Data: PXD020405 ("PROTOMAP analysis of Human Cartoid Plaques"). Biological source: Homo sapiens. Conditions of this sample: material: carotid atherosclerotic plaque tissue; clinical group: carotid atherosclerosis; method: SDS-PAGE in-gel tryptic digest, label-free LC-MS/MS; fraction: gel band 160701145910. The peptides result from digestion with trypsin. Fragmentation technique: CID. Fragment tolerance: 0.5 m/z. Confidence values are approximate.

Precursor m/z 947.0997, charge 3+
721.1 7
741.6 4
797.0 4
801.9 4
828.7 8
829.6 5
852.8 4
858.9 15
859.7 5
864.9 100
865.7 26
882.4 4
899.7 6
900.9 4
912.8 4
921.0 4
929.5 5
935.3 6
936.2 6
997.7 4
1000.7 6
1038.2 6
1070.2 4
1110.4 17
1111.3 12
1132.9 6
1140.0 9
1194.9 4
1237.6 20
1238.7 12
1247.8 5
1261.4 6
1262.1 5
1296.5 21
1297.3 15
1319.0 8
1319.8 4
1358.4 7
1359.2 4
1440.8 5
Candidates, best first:
#1 FTPTETNKAEQC(cam)C(pam)EETASSISLHGK (0.35)
Precursor neutral mass: 2838.277 Da
Peak identities:
741.6  y7
828.7  y8
899.7  y9
1000.7  y10
797.0  y14++
1132.9  y20++
1296.5  y23++
1319.0  b23++
829.6  y8 M+1
900.9  y9 M+1